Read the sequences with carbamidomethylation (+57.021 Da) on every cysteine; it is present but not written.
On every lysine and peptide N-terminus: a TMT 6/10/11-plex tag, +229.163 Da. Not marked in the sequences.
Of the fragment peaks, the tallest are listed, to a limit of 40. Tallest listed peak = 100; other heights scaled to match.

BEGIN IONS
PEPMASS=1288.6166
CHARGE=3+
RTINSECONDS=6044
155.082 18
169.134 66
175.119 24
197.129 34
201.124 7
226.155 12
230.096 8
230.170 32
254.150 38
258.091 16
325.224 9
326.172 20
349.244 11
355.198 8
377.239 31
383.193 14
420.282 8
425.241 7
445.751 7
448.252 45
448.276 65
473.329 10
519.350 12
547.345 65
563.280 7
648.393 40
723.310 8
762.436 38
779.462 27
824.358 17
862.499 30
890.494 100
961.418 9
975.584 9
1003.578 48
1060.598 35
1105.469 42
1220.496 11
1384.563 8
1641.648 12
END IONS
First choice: FAVTNQIGPVEVDSAPVGVNPCYDGSHTCDTTAR (0.90)
Chemical formula: C161[13C]4H256N45[15N]O57S2 | Precursor error: +4.8 ppm | Share of listed intensity explained: 92% | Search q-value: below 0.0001 | Order taken from the database: P9-Y23, G25-S26, T31-A33
Matched peaks: 890.494 = b6, 169.134 = PV-CO internal, 448.276 = b2, 547.345 = b3, 1003.578 = b7, 448.252 = y4, 1105.469 = y10, 648.393 = b4, 762.436 = b5, 254.150 = GPV internal, 1060.598 = b8, 197.129 = PV internal, 230.170 = cleaved tag, 377.239 = b1, 862.499 = a6, 175.119 = y1, 326.172 = PVE internal, 155.082 = GP internal, 824.358 = y7, 258.091 = PC internal, 383.193 = GPVE internal, 519.350 = a3, 349.244 = a1, 1220.496 = y11, 961.418 = y8, 975.584 = a7, 723.310 = y6, 420.282 = a2, 355.198 = SAPV internal, 230.096 = PC-CO internal, 563.280 = y5, 201.124 = VT internal, 425.241 = PVEV internal

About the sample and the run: The sample was obtained from Mus musculus. Sample details: material: spinal cord, Triton X-100 insoluble fraction; extract: 0.5% Triton X-100 insoluble fraction. The digestion used trypsin. MS used: Orbitrap Fusion Lumos.